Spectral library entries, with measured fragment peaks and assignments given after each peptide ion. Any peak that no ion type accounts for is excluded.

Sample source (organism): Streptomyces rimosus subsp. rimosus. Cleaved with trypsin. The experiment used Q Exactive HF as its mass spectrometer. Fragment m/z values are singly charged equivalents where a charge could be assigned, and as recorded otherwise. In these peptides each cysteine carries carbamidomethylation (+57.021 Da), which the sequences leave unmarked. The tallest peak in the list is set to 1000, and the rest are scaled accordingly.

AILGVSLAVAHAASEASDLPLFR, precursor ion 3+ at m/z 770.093
```text
* Mz 171.113 Int 116 int. LG
* Mz 175.119 Int 226 y(1)
* Mz 185.129 Int 831 b(2)
* Mz 201.124 Int 105 int. SL
* Mz 209.104 Int 152 int. AH
* Mz 242.151 Int 101 int. AVA
* Mz 270.181 Int 107 int. LGV
* Mz 272.161 Int 156 int. SLA
* Mz 298.213 Int 119 b(3)
* Mz 355.234 Int 269 b(4)
* Mz 357.213 Int 99 int. LGVS
* Mz 371.231 Int 82 int. VSLA
* Mz 379.209 Int 96 int. AVAH
* Mz 515.300 Int 98 y(4)-17
* Mz 532.325 Int 649 y(4)
* Mz 541.338 Int 90 b(6)
* Mz 645.410 Int 1000 y(5)
* Mz 707.356 Int 286 y(13)^2
* Mz 760.438 Int 186 y(6)
* Mz 847.473 Int 449 y(7)
* Mz 918.506 Int 492 y(8)
* Mz 1047.550 Int 229 y(9)
* Mz 1134.581 Int 578 y(10)
* Mz 1205.619 Int 934 y(11)
* Mz 1276.656 Int 998 y(12)
* Mz 1395.706 Int 82 y(13)-18
* Mz 1413.714 Int 773 y(13)
* Mz 1484.751 Int 844 y(14)
* Mz 1583.820 Int 355 y(15)
* Mz 1654.856 Int 388 y(16)
* Mz 1767.940 Int 177 y(17)
* Mz 1854.973 Int 752 y(18)
* Mz 1954.039 Int 174 y(19)
* Mz 2011.063 Int 808 y(20)
* Mz 2124.147 Int 679 y(21)
```
Probability correct: 0.99

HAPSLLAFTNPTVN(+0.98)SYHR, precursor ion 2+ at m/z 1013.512
```text
* Mz 173.127 Int 21 int. SL-28
* Mz 175.119 Int 128 y(1)
* Mz 181.109 Int 283 a(2)
* Mz 185.092 Int 31 int. PS
* Mz 201.122 Int 19 int. SL
* Mz 209.104 Int 670 b(2)
* Mz 280.166 Int 60 int. PSL-18
* Mz 298.176 Int 109 int. PSL
* Mz 369.212 Int 27 int. APSL
* Mz 411.262 Int 44 int. PSLL
* Mz 475.241 Int 24 y(3)
* Mz 478.277 Int 22 a(5)
* Mz 482.299 Int 64 int. PSLLA
* Mz 488.261 Int 37 b(5)-18
* Mz 506.272 Int 57 b(5)
* Mz 562.275 Int 397 y(4)
* Mz 619.357 Int 85 b(6)
* Mz 629.367 Int 23 int. PSLLAF
* Mz 659.291 Int 20 y(5)-18
* Mz 677.301 Int 199 y(5)
* Mz 690.392 Int 82 b(7)
* Mz 752.359 Int 21 y(13)-17^2
* Mz 776.375 Int 24 y(6)
* Mz 837.467 Int 43 b(8)
* Mz 900.460 Int 31 y(16)-18^2
* Mz 956.464 Int 22 y(8)-18
* Mz 974.472 Int 297 y(8)
* Mz 1052.560 Int 31 b(10)
* Mz 1088.516 Int 120 y(9)
* Mz 1189.561 Int 217 y(10)
* Mz 1318.607 Int 22 y(11)-18
* Mz 1336.635 Int 291 y(11)
* Mz 1389.675 Int 74 y(12)-18
* Mz 1407.669 Int 360 y(12)
* Mz 1464.747 Int 44 b(14)
* Mz 1520.756 Int 212 y(13)
* Mz 1633.845 Int 21 y(14)
* Mz 1720.877 Int 49 y(15)
* Mz 1799.890 Int 26 y(16)-18
* Mz 1800.916 Int 38 y(16)-17
* Mz 1817.925 Int 1000 y(16)
* Mz 1888.956 Int 22 y(17)
* Mz 2026.008 Int 630 parent
```
Probability correct: 0.99

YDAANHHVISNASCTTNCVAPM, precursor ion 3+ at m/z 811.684
```text
* Mz 169.098 Int 42 int. AP
* Mz 247.112 Int 1000 y(2)
* Mz 275.082 Int 22 int. NC
* Mz 279.099 Int 19 b(2)
* Mz 318.149 Int 108 y(3)
* Mz 672.275 Int 23 b(6)
* Mz 761.838 Int 25 b(14)-18^2
* Mz 781.344 Int 21 a(7)
* Mz 809.332 Int 59 b(7)
* Mz 908.401 Int 108 b(8)
* Mz 1000.398 Int 24 b(18)-17^2
* Mz 1004.453 Int 96 b(9)-17
* Mz 1021.487 Int 138 b(9)
* Mz 1090.502 Int 21 b(10)-18
* Mz 1204.564 Int 21 b(11)-18
* Mz 1293.604 Int 110 b(12)
* Mz 1362.623 Int 34 b(13)-18
* Mz 1380.627 Int 39 b(13)
* Mz 1540.656 Int 22 b(14)
* Mz 1641.714 Int 24 b(15)
* Mz 1724.745 Int 71 b(16)-18
* Mz 1838.789 Int 78 b(17)-18
* Mz 1856.802 Int 99 b(17)
* Mz 1881.829 Int 61 y(17)-17
* Mz 1988.833 Int 36 a(18)
* Mz 2016.837 Int 179 b(18)
```
Probability correct: 0.99